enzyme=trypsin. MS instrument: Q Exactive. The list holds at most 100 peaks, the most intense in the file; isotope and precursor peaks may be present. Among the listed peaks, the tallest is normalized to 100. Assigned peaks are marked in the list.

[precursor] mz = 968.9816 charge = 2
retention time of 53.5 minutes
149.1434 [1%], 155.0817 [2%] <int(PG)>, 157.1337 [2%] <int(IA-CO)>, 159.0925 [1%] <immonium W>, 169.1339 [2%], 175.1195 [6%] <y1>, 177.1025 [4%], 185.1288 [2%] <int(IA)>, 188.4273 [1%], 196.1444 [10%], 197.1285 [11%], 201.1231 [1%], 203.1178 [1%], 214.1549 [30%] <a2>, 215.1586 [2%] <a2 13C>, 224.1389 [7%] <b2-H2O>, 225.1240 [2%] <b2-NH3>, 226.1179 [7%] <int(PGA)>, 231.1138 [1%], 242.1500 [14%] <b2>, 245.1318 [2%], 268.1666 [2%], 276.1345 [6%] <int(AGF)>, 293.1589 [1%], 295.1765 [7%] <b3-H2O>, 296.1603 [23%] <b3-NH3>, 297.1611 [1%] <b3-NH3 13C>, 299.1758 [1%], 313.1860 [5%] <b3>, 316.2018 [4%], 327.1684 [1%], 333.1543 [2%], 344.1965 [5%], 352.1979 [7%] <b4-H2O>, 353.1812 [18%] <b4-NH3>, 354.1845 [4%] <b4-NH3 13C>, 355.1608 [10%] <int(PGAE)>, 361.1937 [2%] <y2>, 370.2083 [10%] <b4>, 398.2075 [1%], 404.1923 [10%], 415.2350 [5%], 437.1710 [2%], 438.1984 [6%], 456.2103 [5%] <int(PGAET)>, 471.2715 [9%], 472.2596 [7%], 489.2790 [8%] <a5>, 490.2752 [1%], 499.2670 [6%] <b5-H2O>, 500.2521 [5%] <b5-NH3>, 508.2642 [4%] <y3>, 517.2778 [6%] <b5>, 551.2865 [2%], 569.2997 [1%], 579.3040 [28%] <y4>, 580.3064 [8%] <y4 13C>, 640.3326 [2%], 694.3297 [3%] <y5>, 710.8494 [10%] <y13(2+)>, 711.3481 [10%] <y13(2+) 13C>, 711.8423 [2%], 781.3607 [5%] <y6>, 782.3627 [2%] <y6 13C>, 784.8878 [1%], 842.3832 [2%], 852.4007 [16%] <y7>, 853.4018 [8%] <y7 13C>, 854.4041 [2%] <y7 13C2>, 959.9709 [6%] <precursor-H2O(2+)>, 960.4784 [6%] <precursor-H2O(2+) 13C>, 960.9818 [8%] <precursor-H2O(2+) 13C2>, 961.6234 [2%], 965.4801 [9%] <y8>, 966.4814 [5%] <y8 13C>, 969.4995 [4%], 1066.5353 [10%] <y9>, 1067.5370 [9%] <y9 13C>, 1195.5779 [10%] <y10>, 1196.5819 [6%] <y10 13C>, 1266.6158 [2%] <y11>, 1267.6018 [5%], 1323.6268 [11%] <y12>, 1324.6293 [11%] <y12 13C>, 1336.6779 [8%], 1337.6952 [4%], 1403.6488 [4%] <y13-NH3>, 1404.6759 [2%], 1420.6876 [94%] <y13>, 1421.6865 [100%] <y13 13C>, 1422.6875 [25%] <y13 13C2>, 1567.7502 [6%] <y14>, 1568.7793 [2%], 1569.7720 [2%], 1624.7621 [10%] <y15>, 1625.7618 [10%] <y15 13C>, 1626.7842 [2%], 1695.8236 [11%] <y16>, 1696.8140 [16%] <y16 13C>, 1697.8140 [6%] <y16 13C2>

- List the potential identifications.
  QIAGFPGAETIASDAFWR 99%

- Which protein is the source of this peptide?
  Glutamate dehydrogenase (A6E75_19200, A0A2T9Q3T5), residues 274 to 291; the same sequence is also encoded elsewhere (other genes: 3).